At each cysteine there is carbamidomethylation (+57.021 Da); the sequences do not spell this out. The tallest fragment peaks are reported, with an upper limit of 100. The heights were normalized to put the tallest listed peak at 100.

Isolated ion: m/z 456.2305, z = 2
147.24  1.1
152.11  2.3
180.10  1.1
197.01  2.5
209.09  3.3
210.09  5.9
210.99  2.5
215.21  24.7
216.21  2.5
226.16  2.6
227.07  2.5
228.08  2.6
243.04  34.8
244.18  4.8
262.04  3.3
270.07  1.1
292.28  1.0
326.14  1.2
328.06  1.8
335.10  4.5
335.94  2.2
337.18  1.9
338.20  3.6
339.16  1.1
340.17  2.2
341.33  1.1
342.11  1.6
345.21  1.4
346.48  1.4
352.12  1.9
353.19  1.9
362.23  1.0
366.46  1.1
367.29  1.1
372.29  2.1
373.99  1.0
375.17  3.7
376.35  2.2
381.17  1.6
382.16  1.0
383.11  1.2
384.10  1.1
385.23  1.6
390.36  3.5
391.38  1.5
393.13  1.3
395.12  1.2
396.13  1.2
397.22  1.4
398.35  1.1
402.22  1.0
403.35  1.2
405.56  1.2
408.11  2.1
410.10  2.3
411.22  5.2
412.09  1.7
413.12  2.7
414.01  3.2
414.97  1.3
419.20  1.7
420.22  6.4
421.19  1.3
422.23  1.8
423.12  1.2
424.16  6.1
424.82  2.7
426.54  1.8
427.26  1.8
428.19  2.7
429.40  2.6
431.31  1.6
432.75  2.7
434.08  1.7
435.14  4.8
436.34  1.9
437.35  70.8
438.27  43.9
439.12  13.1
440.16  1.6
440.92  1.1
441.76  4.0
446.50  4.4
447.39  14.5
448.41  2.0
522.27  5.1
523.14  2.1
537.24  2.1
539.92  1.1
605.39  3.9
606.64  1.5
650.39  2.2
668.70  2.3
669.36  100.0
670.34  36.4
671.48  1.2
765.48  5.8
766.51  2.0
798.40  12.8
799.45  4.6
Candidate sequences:
* LEFM[Oxidation]LDK, probability 99%
Error: -0.6 ppm | Explained intensity: 46% | Observed mass: 910.446 Da | Order not fixed by the main ion series: none
What each peak is:
m/z 215.21: a(2)+
m/z 243.04: b(2)+
m/z 372.29: b(3)-H2O+
m/z 375.17: y(3)+
m/z 390.36: b(3)+
m/z 447.39: precursor-H2O++
m/z 522.27: y(4)+
m/z 523.14: y(4)+ isotope
m/z 537.24: b(4)+
m/z 650.39: b(5)+
m/z 669.36: y(5)+
m/z 670.34: y(5)+ isotope
m/z 765.48: b(6)+
m/z 766.51: b(6)+ isotope
m/z 798.40: y(6)+
m/z 799.45: y(6)+ isotope

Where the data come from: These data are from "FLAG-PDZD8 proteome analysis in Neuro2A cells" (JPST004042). The material is from Mus musculus. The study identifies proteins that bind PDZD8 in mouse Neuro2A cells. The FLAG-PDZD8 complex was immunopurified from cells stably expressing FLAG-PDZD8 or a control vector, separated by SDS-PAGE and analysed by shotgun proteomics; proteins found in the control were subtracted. Experimental condition: strain: Neuro2A; material: cells; extract: anti-FLAG immunoprecipitate, SDS-PAGE separated. The protease here was trypsin. Instrument of acquisition: LTQ Orbitrap. Low-resolution MS/MS; allow 0.5 m/z on fragment masses.